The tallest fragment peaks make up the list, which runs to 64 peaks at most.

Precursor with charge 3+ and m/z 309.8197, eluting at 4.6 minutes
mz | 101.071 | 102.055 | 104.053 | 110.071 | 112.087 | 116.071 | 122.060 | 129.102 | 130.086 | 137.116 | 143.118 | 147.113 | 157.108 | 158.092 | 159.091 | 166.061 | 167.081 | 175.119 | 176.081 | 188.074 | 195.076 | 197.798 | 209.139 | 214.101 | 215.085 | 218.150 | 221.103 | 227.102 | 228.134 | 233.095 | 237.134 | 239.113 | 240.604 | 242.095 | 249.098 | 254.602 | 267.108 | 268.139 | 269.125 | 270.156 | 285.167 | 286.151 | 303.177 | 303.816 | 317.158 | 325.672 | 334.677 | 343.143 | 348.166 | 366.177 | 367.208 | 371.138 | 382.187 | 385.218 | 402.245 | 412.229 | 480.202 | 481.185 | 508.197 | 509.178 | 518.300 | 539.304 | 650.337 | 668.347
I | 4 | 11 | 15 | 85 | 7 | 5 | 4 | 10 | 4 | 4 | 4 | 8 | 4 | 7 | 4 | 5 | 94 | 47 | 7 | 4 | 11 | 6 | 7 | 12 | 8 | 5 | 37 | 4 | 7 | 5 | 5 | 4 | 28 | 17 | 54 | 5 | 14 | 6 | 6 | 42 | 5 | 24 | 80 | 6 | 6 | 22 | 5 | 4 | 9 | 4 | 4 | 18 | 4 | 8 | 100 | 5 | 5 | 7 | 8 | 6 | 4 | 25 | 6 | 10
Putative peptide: QMEHVQR (prob. 99%)
Mods: none; Molecular formula: C37H62N14O12S; Monoisotopic mass: 926.4392 Da; Share of listed intensity explained: 68%; Backbone bonds with an ion: 5 of 6; Protein match: THO complex subunit 2 (THOC2, Q8NI27); Residues: 945-951; Protein's organism: Homo sapiens; Measured neutral mass: 926.437 Da
Annotation: 175.119 = y1; 303.177 = y2; 402.245 = y3; 539.304 = y4; 270.156 = y4++; 668.347 = y5; 334.677 = y5++; 157.108 = y1-H2O; 158.092 = y1-NH3; 285.167 = y2-H2O; 286.151 = y2-NH3; 385.218 = y3-NH3; 650.337 = y5-H2O; 325.672 = y5-H2O++; 242.095 = b2-H2O; 371.138 = b3-H2O; 508.197 = b4-H2O; 509.178 = b4-NH3; 254.602 = b4-H2O++; 101.071 = a1; 303.816 = p-H2O+++; 209.139 = internal-HV-CO; 228.134 = internal-VQ; 237.134 = internal-HV; 239.113 = internal-EH-CO; 249.098 = internal-EH-H2O; 267.108 = internal-EH; 348.166 = internal-EHV-H2O; 366.177 = internal-EHV; 102.055 = immonium E; 104.053 = immonium M; 110.071 = immonium H; 112.087 = immonium R-NH3

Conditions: Derived from Homo sapiens. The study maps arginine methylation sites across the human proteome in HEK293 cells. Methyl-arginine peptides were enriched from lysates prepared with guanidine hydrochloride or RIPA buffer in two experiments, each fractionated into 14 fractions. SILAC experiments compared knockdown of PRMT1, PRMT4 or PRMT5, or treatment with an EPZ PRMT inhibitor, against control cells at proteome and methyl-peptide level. Sample details: strain: HEK293; material: cells; extract: total proteome; method: SILAC labelling; fraction: 08. The protease used was trypsin. Precursors were fragmented using HCD.